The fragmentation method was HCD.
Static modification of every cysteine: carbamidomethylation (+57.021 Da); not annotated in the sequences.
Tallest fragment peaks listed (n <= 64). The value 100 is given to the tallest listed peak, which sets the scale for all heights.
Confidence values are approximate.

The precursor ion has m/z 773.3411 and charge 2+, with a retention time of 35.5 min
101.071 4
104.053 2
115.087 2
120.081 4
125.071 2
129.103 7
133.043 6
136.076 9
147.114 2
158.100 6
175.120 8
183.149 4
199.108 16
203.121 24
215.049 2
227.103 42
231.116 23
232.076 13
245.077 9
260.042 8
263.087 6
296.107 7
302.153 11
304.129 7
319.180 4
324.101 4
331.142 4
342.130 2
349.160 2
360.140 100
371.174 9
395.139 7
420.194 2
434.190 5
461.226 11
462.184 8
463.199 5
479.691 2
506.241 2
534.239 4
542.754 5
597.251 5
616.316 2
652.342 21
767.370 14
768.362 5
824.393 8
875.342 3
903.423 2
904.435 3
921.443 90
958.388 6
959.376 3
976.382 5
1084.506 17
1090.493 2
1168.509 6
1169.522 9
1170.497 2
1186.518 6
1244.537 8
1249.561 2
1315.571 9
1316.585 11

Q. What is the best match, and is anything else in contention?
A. {"MVACYPGN(+0.98)GTGYVR": "fairly high"}

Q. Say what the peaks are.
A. 175.120 -> y1 +R; 652.342 -> y6; 767.370 -> y7 +N(+0.98); 824.393 -> y8 +G; 921.443 -> y9 +P; 461.226 -> y9²⁺; 1084.506 -> y10 +Y; 542.754 -> y10²⁺; 1244.537 -> y11 +C; 1315.571 -> y12 +A; 231.116 -> b2 +MV; 302.153 -> b3 +A; 462.184 -> b4 +C; 534.239 -> y10-NH3²⁺; 203.121 -> a2; 434.190 -> a4; 232.076 -> internal-AC; 296.107 -> internal-CY-CO; 324.101 -> internal-CY; 331.142 -> internal-VAC; 395.139 -> internal-ACY; 104.053 -> imm(M); 133.043 -> imm(C(cam)); 136.076 -> imm(Y); 1316.585 -> y12 iso1